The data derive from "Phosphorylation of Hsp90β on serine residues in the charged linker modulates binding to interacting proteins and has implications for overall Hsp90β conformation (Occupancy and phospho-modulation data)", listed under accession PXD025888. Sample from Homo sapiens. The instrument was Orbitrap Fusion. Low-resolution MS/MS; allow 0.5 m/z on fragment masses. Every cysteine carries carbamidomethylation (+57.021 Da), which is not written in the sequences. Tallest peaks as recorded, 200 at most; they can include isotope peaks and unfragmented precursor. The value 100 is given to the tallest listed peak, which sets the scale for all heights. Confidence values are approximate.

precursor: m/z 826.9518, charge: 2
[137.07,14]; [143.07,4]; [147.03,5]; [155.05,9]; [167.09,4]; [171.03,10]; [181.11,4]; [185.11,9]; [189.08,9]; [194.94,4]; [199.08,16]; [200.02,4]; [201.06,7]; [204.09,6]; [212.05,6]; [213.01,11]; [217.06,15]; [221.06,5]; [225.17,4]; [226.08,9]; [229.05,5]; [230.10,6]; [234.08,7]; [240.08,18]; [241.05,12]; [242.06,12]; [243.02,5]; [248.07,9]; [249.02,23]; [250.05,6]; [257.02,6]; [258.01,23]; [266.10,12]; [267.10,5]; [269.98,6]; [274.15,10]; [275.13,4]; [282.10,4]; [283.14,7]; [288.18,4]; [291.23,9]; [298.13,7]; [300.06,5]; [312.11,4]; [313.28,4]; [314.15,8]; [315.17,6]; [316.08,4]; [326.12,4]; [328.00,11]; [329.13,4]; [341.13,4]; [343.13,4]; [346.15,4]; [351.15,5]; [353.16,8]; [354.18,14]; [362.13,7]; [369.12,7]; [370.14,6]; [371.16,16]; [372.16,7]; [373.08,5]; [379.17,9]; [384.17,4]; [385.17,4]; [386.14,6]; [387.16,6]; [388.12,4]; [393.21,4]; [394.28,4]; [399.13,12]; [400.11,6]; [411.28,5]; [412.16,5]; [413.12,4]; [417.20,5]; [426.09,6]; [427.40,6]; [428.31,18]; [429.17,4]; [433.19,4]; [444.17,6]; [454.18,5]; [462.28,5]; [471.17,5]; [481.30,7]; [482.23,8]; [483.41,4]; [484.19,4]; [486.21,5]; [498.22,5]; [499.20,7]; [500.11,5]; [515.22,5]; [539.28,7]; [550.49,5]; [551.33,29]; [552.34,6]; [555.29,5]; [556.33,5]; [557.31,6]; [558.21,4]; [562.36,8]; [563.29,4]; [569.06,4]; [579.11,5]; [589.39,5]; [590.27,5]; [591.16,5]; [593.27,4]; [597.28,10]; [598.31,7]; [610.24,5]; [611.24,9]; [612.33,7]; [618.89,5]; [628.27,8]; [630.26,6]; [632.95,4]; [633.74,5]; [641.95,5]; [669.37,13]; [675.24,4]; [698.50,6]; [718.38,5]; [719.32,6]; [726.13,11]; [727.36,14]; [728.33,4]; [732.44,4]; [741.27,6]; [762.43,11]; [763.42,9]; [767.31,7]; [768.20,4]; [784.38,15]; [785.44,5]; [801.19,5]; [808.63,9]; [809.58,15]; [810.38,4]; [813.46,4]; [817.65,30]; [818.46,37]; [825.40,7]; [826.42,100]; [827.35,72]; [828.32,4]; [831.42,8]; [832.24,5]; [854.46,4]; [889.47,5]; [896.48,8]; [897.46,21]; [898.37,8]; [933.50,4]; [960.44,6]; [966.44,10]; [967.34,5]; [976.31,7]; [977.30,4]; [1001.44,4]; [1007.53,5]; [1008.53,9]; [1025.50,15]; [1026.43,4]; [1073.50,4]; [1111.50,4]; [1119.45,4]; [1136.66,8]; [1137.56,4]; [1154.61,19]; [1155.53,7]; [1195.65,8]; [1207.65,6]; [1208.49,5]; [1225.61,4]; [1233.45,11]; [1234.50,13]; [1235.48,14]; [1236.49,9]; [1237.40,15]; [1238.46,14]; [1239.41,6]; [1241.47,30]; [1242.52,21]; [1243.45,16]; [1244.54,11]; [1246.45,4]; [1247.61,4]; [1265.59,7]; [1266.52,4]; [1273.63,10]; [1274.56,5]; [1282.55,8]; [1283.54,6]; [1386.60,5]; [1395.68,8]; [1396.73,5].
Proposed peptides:
* QELQEQLDLQHK[Label:13C(6)15N(2)]K[Label:13C(6)15N(2)] [almost certain]
Mods: a heavy SILAC label on K12 and a heavy SILAC label on K13
Formula: C58[13C]12H117N17[15N]4O24
Species: Homo sapiens
Order not shown by the fragments: Q1-E2
Peak labels: y1-H2O = 137.07; y1 = 155.05; a2 = 230.10; b2-H2O = 240.08; b2 = 258.01; y2-NH3 = 274.15; y2 = 291.23; a3 = 343.13; b3-NH3 = 354.18; b3 = 371.16; y3 = 428.31; y3 isotope = 429.17; a4 = 471.17; b4-NH3 = 482.23; b4 = 499.20; y4-NH3 = 539.28; y4 = 556.33; b5-H2O = 610.24; b5-NH3 = 611.24; b5 = 628.27; y5 = 669.37; y6 = 784.38; y6 isotope = 785.44; prec-H2O^2+ = 817.65; y7 = 897.46; y7 isotope = 898.37; y8 = 1025.50; y8 isotope = 1026.43; y9 = 1154.61; y9 isotope = 1155.53; b10 = 1225.61; y10 = 1282.55; y10 isotope = 1283.54; y11 = 1395.68; y11 isotope = 1396.73